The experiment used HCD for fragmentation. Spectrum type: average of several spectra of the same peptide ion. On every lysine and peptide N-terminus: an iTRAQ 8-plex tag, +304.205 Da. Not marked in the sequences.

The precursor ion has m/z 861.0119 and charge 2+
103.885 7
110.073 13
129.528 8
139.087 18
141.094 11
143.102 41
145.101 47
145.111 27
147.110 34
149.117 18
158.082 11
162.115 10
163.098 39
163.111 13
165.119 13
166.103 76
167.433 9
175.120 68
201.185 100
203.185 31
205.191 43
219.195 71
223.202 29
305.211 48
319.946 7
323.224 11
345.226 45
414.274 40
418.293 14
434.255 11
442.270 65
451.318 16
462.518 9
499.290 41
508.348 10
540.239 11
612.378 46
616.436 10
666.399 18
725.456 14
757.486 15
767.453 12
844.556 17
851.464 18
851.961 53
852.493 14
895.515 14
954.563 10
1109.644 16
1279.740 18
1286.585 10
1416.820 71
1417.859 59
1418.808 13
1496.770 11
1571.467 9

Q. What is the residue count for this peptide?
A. Peptide length = 12 residues.

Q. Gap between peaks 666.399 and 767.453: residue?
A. Peak-to-peak difference 101.054; matches threonine (T), residue mass 101.048.

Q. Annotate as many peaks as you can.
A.
* 451.318 = y1 +K
* 508.348 = y2 +G
* 666.399 = y4 +GT
* 767.453 = y5 +T
* 895.515 = y7 +GA
* 1109.644 = y9 +IT
* 1279.740 = y11 +GL
* 442.270 = b1 +H
* 499.290 = b2 +G
* 612.378 = b3 +L
* 725.456 = b4 +I
* 954.563 = b7 +TGA
* 414.274 = a1
* 852.493 = precursor-NH3++
* 110.073 = imm(H)
* 305.211 = intact tag

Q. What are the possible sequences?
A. HGLITGATGTGK, 99%

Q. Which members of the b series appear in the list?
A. b1, b2, b3, b4 and b7.

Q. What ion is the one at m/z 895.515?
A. The signal at m/z 895.515 corresponds to y7, namely the last 7 residues (GATGTGK), charge 1+.

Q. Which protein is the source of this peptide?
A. Uncharacterized protein YjgR (yjgR, P39342), residues 25 to 36.

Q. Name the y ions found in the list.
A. y1, y2, y4, y5, y7, y9 and y11.